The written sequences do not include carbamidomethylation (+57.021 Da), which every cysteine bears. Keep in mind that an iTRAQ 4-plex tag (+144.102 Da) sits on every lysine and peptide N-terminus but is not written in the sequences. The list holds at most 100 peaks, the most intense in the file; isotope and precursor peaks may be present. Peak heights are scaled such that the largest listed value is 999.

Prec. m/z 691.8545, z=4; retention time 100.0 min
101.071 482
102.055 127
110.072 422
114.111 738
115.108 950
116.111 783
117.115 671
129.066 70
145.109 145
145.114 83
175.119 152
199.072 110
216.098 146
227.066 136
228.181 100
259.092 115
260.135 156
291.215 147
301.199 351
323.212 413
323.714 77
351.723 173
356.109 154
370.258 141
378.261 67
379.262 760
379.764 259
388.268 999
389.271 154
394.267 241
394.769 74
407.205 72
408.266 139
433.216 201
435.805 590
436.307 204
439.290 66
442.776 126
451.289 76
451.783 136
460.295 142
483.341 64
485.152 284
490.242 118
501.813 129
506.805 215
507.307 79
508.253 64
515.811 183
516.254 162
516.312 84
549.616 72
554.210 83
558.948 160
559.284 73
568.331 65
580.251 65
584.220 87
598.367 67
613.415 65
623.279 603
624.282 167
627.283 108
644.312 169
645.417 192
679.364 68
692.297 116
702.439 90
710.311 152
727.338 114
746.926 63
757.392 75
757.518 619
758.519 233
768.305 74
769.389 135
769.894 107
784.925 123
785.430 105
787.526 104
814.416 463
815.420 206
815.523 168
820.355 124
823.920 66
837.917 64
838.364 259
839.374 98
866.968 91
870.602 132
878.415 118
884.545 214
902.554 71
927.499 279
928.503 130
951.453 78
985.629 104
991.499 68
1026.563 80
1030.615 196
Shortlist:
#1 DFTDSQLQEGKHVIGLQM[+15.9949]GSNR: high
Modified residues: oxidation on M18; Chemical formula: C111[13C]6H190N34[15N]2O39S; Calculated mass: 2763.3854 Da; Cleavages seen: 14 of 21; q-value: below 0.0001; Protein match: Transgelin (Tagln, P37804); Position in protein: 162-183; Organism: Mus musculus; Observed mass: 2763.389 Da; Residues whose order the peaks leave open: Q8-K11, G15-Q17, G19-N21
Identified fragments: 101.071 is Imm-Q, 102.055 is Imm-E, 110.072 is Imm-H, 114.111 is reporter, 115.108 is reporter, 116.111 is reporter, 117.115 is reporter, 145.109 is tag ion, 175.119 is y1+, 260.135 is b1+, 407.205 is b2+, 433.216 is y4+, 490.242 is b3-H2O+, 508.253 is b3+, 516.254 is y5-CH4SO+, 558.948 is b12+++, 559.284 is b12+++ 13C, 580.251 is y5+, 623.279 is b4+, 624.282 is b4+ 13C, 644.312 is y6-CH4SO+, 710.311 is b5+, 757.392 is y7-CH4SO+, 769.389 is b11++, 769.894 is b11++ 13C, 814.416 is y8-CH4SO+, 815.420 is y8-CH4SO+ 13C, 820.355 is b6-H2O+, 837.917 is b12++, 838.364 is b6+, 839.374 is b6+ 13C, 878.415 is y8+, 927.499 is y9-CH4SO+, 928.503 is y9-CH4SO+ 13C, 951.453 is b7+, 991.499 is y9+, 1026.563 is y10-CH4SO+

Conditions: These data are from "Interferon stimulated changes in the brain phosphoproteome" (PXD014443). The specimen is from Mus musculus. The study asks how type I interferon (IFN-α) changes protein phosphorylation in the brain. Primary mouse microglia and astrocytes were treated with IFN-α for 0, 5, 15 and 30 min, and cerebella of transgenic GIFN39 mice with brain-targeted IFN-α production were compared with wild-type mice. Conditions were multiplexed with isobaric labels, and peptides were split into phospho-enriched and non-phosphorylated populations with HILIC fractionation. Protease: trypsin. Acquisition instrument: Q Exactive.